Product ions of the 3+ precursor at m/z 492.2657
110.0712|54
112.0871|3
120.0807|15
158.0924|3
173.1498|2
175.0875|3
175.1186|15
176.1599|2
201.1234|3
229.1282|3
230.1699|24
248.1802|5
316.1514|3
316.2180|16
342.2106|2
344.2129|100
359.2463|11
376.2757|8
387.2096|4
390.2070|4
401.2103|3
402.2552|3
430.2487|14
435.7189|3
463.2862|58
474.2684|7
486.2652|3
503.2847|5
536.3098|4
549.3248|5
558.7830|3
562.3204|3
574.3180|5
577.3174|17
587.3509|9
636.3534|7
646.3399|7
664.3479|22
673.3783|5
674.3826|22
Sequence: [+229.1629]-FQGYYK[+100.0160]IAR (very weak)
Observed mass: 1473.775 Da
Assigned peaks:
112.09,Imm-R-NH3
120.08,Imm-F
158.09,y1-NH3
175.12,y1
229.13,y2-NH3
230.17,whole tag
342.21,y3-NH3
359.25,y3
486.27,precursor-H2O 3+
558.78,b6 2+
562.32,b3
587.35,y4

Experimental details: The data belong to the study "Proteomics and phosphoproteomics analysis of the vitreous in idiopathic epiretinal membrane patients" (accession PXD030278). Organism: Homo sapiens. The study characterizes the vitreous proteome and phosphoproteome of patients with idiopathic epiretinal membrane, compared with patients with idiopathic macular hole as controls, to find fibrosis-related biomarkers and therapeutic targets. Samples were TMT-labelled and pooled, with parallel reaction monitoring used for verification. Conditions of this sample: material: vitreous humor. The peptides come from proteins digested with trypsin. The instrument was Orbitrap Exploris 480, and the fragmentation method was HCD.